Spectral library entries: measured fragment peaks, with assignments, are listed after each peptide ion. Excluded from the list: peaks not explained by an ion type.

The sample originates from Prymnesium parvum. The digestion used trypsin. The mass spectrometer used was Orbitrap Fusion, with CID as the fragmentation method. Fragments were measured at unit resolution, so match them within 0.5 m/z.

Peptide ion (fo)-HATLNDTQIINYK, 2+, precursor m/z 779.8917
320.14 114 b3-H2O
424.25 210 y3
433.36 72 b4-H2O
565.32 71 b5
650.54 53 y5
680.49 64 b6
697.33 82 y12++
770.88 999 parent-H2O++
879.50 63 y7
909.37 75 b8
994.53 122 y8
1022.56 165 b9
1091.59 51 y9-NH3
1108.59 452 y9
1117.57 52 b10-H2O
1135.61 231 b10
1221.75 139 y10
1249.60 89 b11
1322.76 136 y11
1412.68 53 b12
Confidence in the match: 0.85